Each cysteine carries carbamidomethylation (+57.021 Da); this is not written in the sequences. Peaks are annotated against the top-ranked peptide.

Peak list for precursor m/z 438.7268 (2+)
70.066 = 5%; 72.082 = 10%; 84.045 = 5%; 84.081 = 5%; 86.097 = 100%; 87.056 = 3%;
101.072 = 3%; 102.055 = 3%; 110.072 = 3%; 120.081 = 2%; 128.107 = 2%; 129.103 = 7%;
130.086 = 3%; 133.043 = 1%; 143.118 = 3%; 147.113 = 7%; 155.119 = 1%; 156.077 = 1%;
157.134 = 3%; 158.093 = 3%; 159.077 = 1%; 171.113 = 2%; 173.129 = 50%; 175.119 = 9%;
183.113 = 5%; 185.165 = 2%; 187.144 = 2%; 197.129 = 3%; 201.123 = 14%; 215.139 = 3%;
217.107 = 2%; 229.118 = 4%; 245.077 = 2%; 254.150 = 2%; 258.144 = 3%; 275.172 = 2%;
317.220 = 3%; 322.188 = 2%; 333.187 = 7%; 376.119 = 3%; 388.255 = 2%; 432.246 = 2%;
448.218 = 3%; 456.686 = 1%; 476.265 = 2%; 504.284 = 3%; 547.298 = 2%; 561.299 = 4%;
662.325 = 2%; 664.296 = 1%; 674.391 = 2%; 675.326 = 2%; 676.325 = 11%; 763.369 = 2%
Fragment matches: Imm-L/I (86.097), y1-NH3 (158.093), internal AS (159.077), a2 (173.129), y1 (175.119), b2-H2O (183.113), b2 (201.123), internal ID (229.118), y3 (333.187), y4 (448.218), y5 (561.299), y6 (676.325)
Best match: SIDLDASR, probability 80%; else TVDEVWK, probability 15%

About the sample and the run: In terms of species, the sample is from Glycine max. Sample details: material: leaf; setting: growth chamber, vermiculite; time: 28 days after planting. enzyme=trypsin. Mass spectrometer: Q Exactive HF.